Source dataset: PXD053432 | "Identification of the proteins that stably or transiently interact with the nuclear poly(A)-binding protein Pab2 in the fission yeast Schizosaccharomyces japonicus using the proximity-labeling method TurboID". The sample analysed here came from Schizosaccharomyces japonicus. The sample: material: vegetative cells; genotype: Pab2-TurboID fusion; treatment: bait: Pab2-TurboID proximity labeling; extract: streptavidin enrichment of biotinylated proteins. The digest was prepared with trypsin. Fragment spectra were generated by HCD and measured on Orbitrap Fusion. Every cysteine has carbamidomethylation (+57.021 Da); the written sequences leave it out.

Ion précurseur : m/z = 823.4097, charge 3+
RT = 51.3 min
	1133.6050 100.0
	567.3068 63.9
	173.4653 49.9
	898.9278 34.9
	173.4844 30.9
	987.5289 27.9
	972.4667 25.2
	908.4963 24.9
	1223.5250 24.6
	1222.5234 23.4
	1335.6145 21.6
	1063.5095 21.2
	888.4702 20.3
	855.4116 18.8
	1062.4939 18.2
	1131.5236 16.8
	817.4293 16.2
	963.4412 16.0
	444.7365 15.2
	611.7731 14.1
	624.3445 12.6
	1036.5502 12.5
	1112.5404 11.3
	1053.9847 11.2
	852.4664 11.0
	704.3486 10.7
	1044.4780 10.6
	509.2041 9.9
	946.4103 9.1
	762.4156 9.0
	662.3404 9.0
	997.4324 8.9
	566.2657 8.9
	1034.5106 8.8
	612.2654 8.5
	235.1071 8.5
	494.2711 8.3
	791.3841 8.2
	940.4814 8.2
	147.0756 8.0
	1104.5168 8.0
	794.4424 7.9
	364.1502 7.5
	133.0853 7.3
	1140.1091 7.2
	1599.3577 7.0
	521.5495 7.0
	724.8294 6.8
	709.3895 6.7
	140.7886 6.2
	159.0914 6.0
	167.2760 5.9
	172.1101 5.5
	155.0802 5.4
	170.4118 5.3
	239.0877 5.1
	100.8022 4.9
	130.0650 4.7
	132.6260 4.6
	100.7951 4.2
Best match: EAGVHPGEWVCIPGAGGGLGHLAVQ
Confidence: probable, 90%
Also possible: -
Modifications: only the fixed ones | Elemental formula: C109H166N32O32S | Explained intensity: 40% | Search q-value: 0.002 | Organism: Schizosaccharomyces japonicus | Measured neutral mass: 2467.207 Da | Cleavage: one end was not made by the enzyme | Residues the ladder does not order: E1-W9, G14-A15, G18-L19, G20-V24
Fragment annotation: y1 = 147.0756, W immonium = 159.0914, y13^2 = 567.3068, b11^2 = 611.7731, y6 = 624.3445, y8 = 794.4424, y10 = 908.4963, b9 = 963.4412, y12 = 1036.5502, b10-H2O = 1044.4780, b10 = 1062.4939, y13 = 1133.6050, b11 = 1222.5234, b11 M+1 = 1223.5250, b12 = 1335.6145